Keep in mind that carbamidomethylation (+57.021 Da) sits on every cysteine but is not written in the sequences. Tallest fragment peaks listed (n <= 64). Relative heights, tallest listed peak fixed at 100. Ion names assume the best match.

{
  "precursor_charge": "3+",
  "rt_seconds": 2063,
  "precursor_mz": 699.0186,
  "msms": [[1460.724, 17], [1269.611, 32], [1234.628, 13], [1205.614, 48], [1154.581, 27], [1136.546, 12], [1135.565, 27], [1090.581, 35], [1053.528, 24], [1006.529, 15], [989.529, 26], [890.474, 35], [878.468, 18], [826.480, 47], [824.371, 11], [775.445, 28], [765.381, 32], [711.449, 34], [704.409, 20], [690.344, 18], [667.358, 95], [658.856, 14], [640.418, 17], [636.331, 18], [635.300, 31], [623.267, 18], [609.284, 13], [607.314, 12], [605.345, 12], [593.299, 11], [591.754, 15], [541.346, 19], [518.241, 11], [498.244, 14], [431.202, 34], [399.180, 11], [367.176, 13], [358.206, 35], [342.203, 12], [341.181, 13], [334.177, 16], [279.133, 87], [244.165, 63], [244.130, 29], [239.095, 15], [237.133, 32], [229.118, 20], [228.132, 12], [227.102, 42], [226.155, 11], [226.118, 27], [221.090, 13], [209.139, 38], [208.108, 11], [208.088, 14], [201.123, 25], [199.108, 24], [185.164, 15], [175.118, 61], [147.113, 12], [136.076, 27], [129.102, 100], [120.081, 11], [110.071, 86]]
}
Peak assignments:
110.07	imm(H)
175.12	y1
209.14	a2
431.20	b7^2
765.38	y6
237.13	b2
635.30	b5
136.08	imm(Y)
1135.57	y9
878.47	y7
636.33	y5
1460.72	y12
1006.53	y8
498.24	b4
609.28	b10^2
1234.63	y10
120.08	imm(F)
Possible peptides:
1. HVFNHPEVEQLELQGYR - 99%
Modified residues: none | Formula: C94H139N27O28 | Calculated mass: 2094.0283 Da | Share of listed intensity explained: 28% | Backbone bonds with an ion: 10 of 16 | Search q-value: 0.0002 | Observed mass: 2094.034 Da | Order not shown by the fragments: H1-V2, F3-N4, P6-E7, L13-Y16

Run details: Protein digestion was performed with trypsin. Acquisition: HCD on Q Exactive.